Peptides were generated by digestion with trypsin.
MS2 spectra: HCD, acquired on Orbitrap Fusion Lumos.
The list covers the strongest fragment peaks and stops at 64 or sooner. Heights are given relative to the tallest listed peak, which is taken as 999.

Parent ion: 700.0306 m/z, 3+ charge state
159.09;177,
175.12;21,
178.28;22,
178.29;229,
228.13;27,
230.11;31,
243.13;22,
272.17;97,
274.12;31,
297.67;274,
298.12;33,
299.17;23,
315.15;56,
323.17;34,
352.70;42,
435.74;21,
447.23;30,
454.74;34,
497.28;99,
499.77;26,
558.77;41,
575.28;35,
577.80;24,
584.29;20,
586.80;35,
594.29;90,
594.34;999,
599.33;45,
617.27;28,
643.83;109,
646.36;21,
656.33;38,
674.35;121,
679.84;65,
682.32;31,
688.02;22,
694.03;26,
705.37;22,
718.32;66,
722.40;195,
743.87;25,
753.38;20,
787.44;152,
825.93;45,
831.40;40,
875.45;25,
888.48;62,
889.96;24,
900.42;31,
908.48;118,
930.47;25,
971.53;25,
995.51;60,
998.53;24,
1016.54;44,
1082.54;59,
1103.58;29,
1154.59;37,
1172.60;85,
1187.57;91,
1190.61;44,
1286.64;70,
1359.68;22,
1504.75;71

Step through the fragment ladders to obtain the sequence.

The neutral mass calculated from the precursor m/z 700.0306 and charge 3+ is 2097.070 Da.

From a start of water plus a proton (19.018), the y ions read from the C-terminal end:
y1 175.12: +156.10 = R
y2 272.17: +97.05 = P
y4 497.28: +225.11 = a gap, perhaps P + Q
y5 594.34: +97.06 = P
y6 722.40: +128.06 = Q
y7 908.48: +186.08 = W
y8 995.51: +87.03 = S
y9 1082.54: +87.03 = S
Last y -> MH+ (whole peptide): 1015.54 = a stretch that the mass alone does not identify

b ions in order from the N-terminus, measured from a proton (1.007):
b 447.23: +446.22 = a stretch that the mass alone does not identify
b 575.28: +128.05 = Q
b 674.35: +99.07 = V
b 787.44: +113.09 = L/I
b 888.48: +101.04 = T
b 1016.54: +128.06 = Q
b 1103.58: +87.04 = S
b 1190.61: +87.03 = S
b 1504.75: +314.14 = a gap, perhaps Q + W

These singly charged ions give only part of the sequence: <446.22>QVLTQSSWQP<225.11>PR. Each L may be isoleucine.

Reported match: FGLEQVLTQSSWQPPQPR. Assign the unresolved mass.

The gap of 446.22 is FGLE, calculated 446.217.
The gap of 225.11 is PQ, calculated 225.111.
The whole peptide comes to 2097.064 Da, against 2097.070 measured.

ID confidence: near certain, 99%
Fragment matches:
159.09,W immonium
175.12,y1
228.13,internal QV
230.11,internal TQ
243.13,internal LE
272.17,y2
274.12,internal SW
297.67,y5(2+)
315.15,internal WQ
323.17,internal QPP
447.23,b4
454.74,y7(2+)
497.28,y4
575.28,b5
594.34,y5
646.36,a6
656.33,y11(2+)
674.35,b6
694.03,precursor-18(3+)
705.37,y6-17
722.40,y6
787.44,b7
888.48,b8
908.48,y7
995.51,y8
998.53,b9-18
1016.54,b9
1082.54,y9
1103.58,b10
1172.60,b11-18
1190.61,b11
1504.75,b13